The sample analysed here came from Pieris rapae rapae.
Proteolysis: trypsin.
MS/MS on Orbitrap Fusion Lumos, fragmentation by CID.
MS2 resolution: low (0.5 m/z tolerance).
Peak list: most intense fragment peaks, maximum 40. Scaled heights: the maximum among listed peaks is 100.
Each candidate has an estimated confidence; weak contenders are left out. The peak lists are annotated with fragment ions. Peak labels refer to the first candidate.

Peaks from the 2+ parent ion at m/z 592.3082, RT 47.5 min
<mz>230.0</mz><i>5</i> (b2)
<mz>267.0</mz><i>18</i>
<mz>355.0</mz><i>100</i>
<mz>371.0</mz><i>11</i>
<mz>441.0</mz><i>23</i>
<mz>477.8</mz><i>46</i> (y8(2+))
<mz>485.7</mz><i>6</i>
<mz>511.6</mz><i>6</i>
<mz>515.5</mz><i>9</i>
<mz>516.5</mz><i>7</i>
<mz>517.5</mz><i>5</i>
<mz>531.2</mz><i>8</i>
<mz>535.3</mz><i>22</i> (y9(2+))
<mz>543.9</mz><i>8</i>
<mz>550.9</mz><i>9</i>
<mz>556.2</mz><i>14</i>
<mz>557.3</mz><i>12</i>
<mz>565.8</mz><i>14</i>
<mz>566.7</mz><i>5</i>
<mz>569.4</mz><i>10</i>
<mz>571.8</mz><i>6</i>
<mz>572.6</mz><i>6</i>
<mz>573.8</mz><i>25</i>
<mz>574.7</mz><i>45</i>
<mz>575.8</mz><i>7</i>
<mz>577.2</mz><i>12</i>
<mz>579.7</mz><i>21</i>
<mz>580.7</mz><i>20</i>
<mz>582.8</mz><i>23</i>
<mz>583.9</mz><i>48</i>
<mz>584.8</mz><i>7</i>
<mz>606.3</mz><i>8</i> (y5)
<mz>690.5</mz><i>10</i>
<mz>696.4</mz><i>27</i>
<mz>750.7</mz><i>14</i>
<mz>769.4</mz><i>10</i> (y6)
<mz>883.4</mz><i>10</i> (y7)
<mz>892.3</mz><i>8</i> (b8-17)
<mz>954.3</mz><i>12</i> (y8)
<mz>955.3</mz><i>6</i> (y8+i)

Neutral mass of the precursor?
With 1.00728 as the proton mass, (m/z − 1.00728) × 2 = 1182.602 Da.

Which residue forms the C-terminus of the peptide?
Lysine (K).

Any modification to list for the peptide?
Negative.

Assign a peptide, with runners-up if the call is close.
NDANYFALKK
Confidence: 99%